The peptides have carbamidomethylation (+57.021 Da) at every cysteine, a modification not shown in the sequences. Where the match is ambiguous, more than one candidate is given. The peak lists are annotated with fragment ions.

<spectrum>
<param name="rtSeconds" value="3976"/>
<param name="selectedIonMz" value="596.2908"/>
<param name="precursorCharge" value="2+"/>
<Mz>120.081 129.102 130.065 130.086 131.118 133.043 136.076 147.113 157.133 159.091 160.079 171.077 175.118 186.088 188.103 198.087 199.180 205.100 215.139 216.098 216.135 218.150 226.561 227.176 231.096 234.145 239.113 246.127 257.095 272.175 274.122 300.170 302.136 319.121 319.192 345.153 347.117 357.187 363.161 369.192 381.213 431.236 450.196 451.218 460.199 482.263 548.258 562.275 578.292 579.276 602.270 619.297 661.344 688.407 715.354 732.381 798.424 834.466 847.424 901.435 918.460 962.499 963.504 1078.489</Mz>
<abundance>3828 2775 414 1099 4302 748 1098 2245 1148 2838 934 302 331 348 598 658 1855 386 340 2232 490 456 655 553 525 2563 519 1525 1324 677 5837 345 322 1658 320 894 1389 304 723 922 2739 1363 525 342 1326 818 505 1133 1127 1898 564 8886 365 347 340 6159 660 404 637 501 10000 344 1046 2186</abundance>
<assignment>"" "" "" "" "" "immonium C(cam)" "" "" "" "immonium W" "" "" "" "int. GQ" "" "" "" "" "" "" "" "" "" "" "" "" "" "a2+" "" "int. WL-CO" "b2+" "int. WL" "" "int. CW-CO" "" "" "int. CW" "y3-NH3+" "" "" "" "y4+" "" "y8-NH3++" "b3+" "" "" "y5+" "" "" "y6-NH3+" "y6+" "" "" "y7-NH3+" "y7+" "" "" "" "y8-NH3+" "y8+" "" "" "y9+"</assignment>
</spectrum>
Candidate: ICWLGMGQRA, 0.99
Chemical formula: C51H82N16O13S2
Theoretical neutral mass: 1190.5689 Da
Explained intensity: 51%
Bond coverage: 6 of 9
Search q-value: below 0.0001
Source protein: Urocanate hydratase (hutU, H9UEG2)
Location: 403-412
Measured neutral mass: 1190.567 Da
Cleavage: one end was not made by the enzyme
Residues whose order the peaks leave open: G7-A10

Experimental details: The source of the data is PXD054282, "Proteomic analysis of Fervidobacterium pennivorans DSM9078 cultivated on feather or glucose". Origin (species): Fervidobacterium pennivorans DSM 9078. Recorded for this sample: strain: DSM 9078; genome: CP003260. Digestion: trypsin. Acquired on Orbitrap Exploris 480.